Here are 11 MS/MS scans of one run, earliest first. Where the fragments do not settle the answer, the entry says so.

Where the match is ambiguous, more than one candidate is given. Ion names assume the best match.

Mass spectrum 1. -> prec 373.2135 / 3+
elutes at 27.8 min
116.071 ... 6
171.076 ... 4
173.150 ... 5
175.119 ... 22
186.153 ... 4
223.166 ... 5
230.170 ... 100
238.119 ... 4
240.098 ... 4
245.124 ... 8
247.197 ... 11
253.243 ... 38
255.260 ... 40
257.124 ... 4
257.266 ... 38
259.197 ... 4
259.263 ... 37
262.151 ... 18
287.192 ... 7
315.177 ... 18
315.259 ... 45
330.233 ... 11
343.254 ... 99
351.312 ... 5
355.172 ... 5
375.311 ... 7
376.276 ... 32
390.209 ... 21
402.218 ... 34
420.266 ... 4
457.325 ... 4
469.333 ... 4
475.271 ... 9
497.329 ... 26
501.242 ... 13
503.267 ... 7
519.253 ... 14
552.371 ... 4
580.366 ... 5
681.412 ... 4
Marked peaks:
175.12	y1 +R
262.15	y2 +S
390.21	y3 +Q
519.25	y4 +E
343.25	b1 +[TMT6plex]-I
497.33	b3 +PG
245.12	y2-NH3
501.24	y4-H2O
580.37	b4-H2O
315.26	a1
469.33	a3
230.17	whole tag
ID: [TMT6plex]-IPGTEQSR via the M+1 peak
Confidence in the match: 0.99
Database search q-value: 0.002 | Stretches of unproven order: P2-G3

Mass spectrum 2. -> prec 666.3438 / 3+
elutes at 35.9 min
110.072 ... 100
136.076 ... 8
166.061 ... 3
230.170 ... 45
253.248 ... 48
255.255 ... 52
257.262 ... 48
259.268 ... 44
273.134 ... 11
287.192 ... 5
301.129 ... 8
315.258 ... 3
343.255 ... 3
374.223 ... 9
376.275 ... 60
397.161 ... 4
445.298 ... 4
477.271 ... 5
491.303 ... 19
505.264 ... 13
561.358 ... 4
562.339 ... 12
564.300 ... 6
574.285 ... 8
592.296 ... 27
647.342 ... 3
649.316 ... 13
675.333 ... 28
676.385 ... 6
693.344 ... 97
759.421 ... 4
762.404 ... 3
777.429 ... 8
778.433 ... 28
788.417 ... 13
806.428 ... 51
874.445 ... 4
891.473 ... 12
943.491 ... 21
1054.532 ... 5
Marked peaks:
376.28	y1 +K[TMT6plex]
491.30	y2 +N[Deamidated]
562.34	y3 +A
676.39	y4 +N
777.43	y5 +T
891.47	y6 +N
1054.53	y7 +Y
287.19	b1 +[TMT6plex]-G
374.22	b2 +S
505.26	b3 +M
592.30	b4 +S
693.34	b5 +T
806.43	b6 +I
943.49	b7 +H
759.42	y5-H2O
874.45	y6-NH3
574.29	b4-H2O
675.33	b5-H2O
788.42	b6-H2O
477.27	a3
564.30	a4
778.43	a6
273.13	HY-CO internal
301.13	HY internal
110.07	imm H
136.08	imm Y
230.17	whole tag
ID: [TMT6plex]-GSMSTIHYNTNAN[Deamidated]K[TMT6plex]
Confidence in the match: 0.99
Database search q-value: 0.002 | Source protein: p54 protein (p54, O49927) | Stretches of unproven order: none

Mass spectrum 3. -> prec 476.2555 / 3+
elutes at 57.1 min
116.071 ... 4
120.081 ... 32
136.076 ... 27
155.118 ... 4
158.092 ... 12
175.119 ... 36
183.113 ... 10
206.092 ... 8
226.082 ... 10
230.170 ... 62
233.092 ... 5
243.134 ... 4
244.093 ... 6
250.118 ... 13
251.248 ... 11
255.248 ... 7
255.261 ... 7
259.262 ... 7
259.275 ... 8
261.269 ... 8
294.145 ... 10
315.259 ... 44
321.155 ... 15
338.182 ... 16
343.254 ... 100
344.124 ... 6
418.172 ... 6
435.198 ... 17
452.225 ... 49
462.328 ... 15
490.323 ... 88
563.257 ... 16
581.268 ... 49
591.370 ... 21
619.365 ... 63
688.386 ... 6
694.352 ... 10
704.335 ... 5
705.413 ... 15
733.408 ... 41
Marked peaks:
175.12	y1 +R
338.18	y2 +Y
452.23	y3 +N
581.27	y4 +Q[Deamidated]
694.35	y5 +L
343.25	b1 +[TMT6plex]-I
490.32	b2 +F
619.37	b3 +E
733.41	b4 +N
158.09	y1-NH3
321.16	y2-NH3
435.20	y3-NH3
563.26	y4-H2O
315.26	a1
462.33	a2
591.37	a3
705.41	a4
226.08	EN-H2O internal
243.13	LQ[Deamidated] internal
244.09	EN internal
120.08	imm F
136.08	imm Y
230.17	whole tag
ID: [TMT6plex]-IFENLQ[Deamidated]NYR
Confidence in the match: 0.50
Other possibilities: [TMT6plex]-LFENLQ[Deamidated]NYR - 0.50

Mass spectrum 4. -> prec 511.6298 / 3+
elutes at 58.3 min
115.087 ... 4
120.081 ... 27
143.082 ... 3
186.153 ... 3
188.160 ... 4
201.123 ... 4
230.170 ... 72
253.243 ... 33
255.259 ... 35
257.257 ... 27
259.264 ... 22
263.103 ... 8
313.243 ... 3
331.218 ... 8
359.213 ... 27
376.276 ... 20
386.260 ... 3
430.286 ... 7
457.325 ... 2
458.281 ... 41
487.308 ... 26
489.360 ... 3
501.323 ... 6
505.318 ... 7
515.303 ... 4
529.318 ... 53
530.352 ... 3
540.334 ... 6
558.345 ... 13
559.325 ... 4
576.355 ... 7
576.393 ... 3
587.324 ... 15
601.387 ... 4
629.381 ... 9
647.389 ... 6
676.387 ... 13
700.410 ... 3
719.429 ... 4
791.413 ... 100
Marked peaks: no assignments
ID: unassigned

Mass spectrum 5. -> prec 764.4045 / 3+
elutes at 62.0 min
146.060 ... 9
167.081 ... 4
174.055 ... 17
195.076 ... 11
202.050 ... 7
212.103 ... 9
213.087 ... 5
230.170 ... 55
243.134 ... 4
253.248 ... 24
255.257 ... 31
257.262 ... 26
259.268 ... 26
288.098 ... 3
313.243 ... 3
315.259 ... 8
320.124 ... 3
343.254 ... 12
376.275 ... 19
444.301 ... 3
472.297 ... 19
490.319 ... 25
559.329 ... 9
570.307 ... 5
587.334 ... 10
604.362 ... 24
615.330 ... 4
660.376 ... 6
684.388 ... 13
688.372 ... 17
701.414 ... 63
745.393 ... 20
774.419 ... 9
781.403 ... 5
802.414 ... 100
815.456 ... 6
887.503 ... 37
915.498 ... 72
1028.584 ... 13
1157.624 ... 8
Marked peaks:
376.28	y1 +K[TMT6plex]
490.32	y2 +N
604.36	y3 +N
701.41	y4 +P
815.46	y5 +N
343.25	b1 +[TMT6plex]-I
472.30	b2 +E
559.33	b3 +S
688.37	b4 +E
745.39	b5 +G
802.41	b6 +G
915.50	b7 +L
1028.58	b8 +I
1157.62	b9 +E
587.33	y3-NH3
684.39	y4-NH3
315.26	a1
444.30	a2
660.38	a4
774.42	a6
887.50	a7
212.10	NP internal
243.13	IE internal
320.12	TW[Dioxidation] internal
230.17	whole tag
ID: [TMT6plex]-IESEGGLIETW[Dioxidation]NPNNK[TMT6plex]
Confidence in the match: 0.90
Stretches of unproven order: T10-W11

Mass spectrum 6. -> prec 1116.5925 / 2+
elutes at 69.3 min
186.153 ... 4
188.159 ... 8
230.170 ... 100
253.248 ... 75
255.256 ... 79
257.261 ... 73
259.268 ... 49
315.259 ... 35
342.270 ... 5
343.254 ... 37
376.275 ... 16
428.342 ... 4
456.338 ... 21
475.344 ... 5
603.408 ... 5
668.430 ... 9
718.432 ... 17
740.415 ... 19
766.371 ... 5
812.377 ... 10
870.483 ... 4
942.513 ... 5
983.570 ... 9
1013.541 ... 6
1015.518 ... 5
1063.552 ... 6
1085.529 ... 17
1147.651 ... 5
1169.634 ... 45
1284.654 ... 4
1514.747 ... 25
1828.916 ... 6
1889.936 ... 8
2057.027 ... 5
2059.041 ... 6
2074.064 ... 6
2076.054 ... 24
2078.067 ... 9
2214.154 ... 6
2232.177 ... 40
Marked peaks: no assignments
ID: no peptide assigned

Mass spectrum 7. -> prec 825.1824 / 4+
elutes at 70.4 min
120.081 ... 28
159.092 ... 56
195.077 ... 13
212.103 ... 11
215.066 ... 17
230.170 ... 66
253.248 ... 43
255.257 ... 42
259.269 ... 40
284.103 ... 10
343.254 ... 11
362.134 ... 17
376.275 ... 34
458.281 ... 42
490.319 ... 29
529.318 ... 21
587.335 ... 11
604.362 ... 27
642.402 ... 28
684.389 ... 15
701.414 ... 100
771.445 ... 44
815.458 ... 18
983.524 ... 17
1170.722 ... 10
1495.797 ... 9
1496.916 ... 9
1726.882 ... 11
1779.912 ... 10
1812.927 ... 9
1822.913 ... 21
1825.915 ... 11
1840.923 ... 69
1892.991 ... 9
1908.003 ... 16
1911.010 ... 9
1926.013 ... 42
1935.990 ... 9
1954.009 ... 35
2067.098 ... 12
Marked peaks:
376.28	y1 +K[TMT6plex]
490.32	y2 +N
604.36	y3 +N
701.41	y4 +P
815.46	y5 +N
343.25	b1 +[TMT6plex]-L
1726.88	b13
1840.92	b15 +GG
1954.01	b16 +L
2067.10	b17 +I
587.34	y3-NH3
684.39	y4-NH3
1822.91	b15-H2O
1935.99	b16-H2O
1812.93	a15
1926.01	a16
212.10	NP internal
159.09	imm W
230.17	whole tag
ID: [TMT6plex]-LNALEP[Oxidation]DNRIESEGGLIETWNPNNK[TMT6plex]
Confidence in the match: 0.30
Other possibilities: anything else - 0.70

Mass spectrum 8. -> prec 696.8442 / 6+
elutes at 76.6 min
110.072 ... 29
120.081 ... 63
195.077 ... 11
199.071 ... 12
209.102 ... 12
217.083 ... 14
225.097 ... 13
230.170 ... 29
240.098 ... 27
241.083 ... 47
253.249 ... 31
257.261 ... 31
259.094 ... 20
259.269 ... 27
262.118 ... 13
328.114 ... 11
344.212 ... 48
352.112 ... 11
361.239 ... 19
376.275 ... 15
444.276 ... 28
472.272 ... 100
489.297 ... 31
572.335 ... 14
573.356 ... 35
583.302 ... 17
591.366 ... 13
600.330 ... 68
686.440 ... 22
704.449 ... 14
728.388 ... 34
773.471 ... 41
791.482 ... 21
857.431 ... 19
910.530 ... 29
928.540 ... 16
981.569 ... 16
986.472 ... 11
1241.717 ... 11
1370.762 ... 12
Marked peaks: no assignments
ID: unknown

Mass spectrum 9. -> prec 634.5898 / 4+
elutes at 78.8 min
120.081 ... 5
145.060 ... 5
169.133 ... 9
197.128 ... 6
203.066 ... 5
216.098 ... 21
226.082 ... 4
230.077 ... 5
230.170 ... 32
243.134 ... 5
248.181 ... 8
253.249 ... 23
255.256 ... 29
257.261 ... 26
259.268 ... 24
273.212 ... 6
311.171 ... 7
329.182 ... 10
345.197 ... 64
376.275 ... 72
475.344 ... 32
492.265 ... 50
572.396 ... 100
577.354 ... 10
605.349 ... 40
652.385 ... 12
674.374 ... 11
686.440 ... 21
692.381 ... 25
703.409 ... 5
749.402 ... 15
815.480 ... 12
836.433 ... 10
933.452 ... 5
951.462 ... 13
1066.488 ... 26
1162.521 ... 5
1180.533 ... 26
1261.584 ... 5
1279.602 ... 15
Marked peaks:
376.28	y1 +K[TMT6plex]
475.34	y2 +V
572.40	y3 +P
686.44	y4 +N
815.48	y5 +E
345.20	b1 +[TMT6plex]-N[Deamidated]
492.27	b2 +F
605.35	b3 +L
692.38	b4 +S
749.40	b5 +G
836.43	b6 +S
951.46	b7 +D
1066.49	b8 +D
1180.53	b9 +N
1279.60	b10 +V
674.37	b4-H2O
933.45	b7-H2O
1162.52	b9-H2O
1261.58	b10-H2O
577.35	a3
145.06	SG internal
169.13	PV-CO internal
197.13	PV internal
203.07	SD internal
216.10	SQ internal
230.08	DN internal
243.13	IE internal
311.17	NPV internal
329.18	ISQ internal
120.08	imm F
230.17	whole tag
ID: [TMT6plex]-N[Deamidated]FLSGSDDNVISQIENPVK[TMT6plex]
Confidence in the match: 0.99
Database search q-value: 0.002 | Stretches of unproven order: I11-I14

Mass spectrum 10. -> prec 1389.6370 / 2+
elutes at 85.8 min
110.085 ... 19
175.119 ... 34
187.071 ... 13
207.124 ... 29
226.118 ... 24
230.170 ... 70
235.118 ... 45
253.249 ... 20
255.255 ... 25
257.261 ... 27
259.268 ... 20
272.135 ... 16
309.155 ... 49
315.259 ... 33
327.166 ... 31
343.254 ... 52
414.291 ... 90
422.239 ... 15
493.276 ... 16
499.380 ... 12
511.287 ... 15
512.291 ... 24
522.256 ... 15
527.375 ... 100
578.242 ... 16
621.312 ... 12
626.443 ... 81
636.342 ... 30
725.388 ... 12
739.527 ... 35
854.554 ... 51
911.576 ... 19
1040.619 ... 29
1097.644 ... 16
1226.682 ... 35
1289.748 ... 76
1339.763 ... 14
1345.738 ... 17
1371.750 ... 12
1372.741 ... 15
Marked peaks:
578.24	y6
343.25	b1 +[+229.1629]-I
414.29	b2 +A
527.38	b3 +L
626.44	b4 +V
739.53	b5 +I
854.55	b6 +D
911.58	b7 +G
1040.62	b8 +E
1097.64	b9 +G
1226.68	b10 +E
1339.76	b11 +L
315.26	a1
499.38	a3
187.07	GE internal
207.12	PH-CO internal
235.12	PH internal
230.17	whole tag
ID: [+229.1629]-IALVIDGEGELEM[+15.9949]AC[+45.9877]PHMPSSSSN
Confidence in the match: 0.60
Other possibilities: [+229.1629]-IALVIDGEGELEMAC[+45.9877]PHM[+15.9949]PSSSSN - 0.20; anything else - 0.20

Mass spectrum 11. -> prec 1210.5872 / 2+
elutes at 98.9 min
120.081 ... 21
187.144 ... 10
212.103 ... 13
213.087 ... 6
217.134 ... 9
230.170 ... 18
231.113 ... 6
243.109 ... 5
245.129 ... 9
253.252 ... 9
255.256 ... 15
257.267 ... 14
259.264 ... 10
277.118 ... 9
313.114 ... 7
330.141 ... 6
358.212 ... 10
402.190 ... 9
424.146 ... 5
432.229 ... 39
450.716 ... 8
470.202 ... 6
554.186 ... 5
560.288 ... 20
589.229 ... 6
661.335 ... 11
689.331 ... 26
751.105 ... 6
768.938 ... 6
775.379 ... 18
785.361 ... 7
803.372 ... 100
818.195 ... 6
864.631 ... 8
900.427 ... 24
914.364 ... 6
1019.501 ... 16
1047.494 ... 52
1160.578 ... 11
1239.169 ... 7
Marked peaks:
432.23	b2 +[TMT6plex]-SD
560.29	b3 +Q
689.33	b4 +E
803.37	b5 +N
900.43	b6 +P
1047.49	b7 +F
1160.58	b8 +I
785.36	b5-H2O
661.34	a4
775.38	a5
1019.50	a7
212.10	NP internal
217.13	PF-CO internal
243.11	NQ internal
245.13	PF internal
277.12	FE internal
330.14	SNQ internal
358.21	PFI internal
120.08	imm F
230.17	whole tag
ID: [TMT6plex]-SDQENPFIFESNQFQTLF
Confidence in the match: 0.90
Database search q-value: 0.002 | Source protein: Cupin type-1 domain-containing protein (KIW84_056028, A0A9D4X1R0) | Termini: one end was not made by the enzyme | Stretches of unproven order: S1-D2, F9-F18

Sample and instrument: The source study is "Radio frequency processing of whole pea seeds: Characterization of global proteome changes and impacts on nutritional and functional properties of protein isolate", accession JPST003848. Sample species: Lathyrus oleraceus subsp. oleraceus. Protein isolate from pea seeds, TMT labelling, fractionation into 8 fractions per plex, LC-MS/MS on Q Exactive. Recorded for this sample: material: seed protein isolate. Peptides were produced with trypsin as the protease. Instrument | Q Exactive.